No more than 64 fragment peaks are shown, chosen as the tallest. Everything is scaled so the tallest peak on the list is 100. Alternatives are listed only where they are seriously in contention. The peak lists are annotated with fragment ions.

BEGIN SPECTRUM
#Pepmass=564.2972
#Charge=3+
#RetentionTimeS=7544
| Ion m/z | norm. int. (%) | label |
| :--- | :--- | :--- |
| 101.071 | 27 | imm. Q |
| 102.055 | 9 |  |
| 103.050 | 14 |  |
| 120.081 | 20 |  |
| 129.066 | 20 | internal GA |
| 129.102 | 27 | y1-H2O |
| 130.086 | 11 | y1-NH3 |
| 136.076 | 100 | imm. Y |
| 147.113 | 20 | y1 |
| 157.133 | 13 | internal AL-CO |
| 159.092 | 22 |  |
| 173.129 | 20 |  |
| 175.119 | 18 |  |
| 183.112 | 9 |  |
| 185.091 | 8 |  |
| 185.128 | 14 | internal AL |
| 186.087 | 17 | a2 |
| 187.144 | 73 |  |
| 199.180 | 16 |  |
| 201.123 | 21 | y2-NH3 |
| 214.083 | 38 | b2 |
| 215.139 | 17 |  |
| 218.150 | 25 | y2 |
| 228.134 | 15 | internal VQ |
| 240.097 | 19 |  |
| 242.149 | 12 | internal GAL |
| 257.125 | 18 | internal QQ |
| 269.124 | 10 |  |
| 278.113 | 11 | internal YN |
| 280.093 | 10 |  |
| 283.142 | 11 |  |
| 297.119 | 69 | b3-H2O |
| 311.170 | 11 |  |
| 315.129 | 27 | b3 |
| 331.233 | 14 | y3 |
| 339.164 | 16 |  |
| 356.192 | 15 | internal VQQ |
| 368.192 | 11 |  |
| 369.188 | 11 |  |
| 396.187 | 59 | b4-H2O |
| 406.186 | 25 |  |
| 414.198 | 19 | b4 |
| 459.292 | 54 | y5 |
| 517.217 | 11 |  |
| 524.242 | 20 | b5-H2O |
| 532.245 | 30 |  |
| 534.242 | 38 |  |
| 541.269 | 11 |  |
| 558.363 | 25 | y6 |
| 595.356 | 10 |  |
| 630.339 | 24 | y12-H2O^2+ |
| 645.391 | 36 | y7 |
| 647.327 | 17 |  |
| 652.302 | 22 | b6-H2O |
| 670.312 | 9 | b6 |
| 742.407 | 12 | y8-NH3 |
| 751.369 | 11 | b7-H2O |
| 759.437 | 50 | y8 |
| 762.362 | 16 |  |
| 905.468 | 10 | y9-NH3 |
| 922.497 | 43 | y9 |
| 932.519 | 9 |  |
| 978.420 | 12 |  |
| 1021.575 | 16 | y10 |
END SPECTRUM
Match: [+27.9949]-GQTVQQVYNSVGALAK, 85%
PTMs: formylation on the N-terminus; Theoretical neutral mass: 1689.8686 Da; Share of listed intensity explained: 65%; Bonds covered: 12 of 15; Stretches of unproven order: G1-Q2, G12-A13

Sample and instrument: The biological material was derived from Mus musculus. Sample conditions: genotype: wild type; material: skeletal muscle; extract: integral membrane fraction (carbonate-extracted); time: adult. Proteins were proteolysed with trypsin.